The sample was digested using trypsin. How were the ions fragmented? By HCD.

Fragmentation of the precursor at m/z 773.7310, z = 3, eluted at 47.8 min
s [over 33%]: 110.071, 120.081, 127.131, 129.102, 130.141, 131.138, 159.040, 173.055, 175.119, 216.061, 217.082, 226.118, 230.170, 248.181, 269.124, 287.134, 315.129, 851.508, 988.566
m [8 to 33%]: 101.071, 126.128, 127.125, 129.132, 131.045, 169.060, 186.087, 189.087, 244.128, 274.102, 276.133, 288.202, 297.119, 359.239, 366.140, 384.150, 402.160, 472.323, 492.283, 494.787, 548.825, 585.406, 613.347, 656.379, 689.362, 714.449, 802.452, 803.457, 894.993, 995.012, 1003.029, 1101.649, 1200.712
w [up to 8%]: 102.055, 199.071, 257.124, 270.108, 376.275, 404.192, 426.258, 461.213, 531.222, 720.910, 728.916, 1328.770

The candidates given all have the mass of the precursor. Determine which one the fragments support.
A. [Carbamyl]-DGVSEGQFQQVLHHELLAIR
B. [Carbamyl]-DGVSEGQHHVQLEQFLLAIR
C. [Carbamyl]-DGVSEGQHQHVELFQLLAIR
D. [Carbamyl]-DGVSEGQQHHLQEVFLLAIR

Best fit: A
For the b and y ions, the match counts are 21 for A, 12 for B, 12 for C and 12 for D.

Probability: 0.99
Explained peaks: 101.071 -> Imm-Q, 102.055 -> Imm-E, 110.071 -> Imm-H, 120.081 -> Imm-F, 131.045 -> a1, 159.040 -> b1, 175.119 -> y1, 186.087 -> int(GQ), 189.087 -> int(SE-28), 199.071 -> int(SE-18), 216.061 -> b2, 217.082 -> int(SE), 226.118 -> int(GVS-18), 244.128 -> int(GVS), 257.124 -> int(QQ), 274.102 -> int(SEG), 276.133 -> int(QF), 287.134 -> a3, 288.202 -> y2, 297.119 -> b3-18, 315.129 -> b3, 359.239 -> y3, 384.150 -> b4-18, 402.160 -> b4, 404.192 -> int(QFQ), 426.258 -> y7^2, 461.213 -> int(GQFQ), 472.323 -> y4, 494.787 -> y8^2, 585.406 -> y5, 656.379 -> y11-17^2, 714.449 -> y6, 728.916 -> y12^2, 802.452 -> y13^2, 851.508 -> y7, 894.993 -> y15^2, 988.566 -> y8, 1003.029 -> y17^2, 1101.649 -> y9, 1200.712 -> y10, 1328.770 -> y11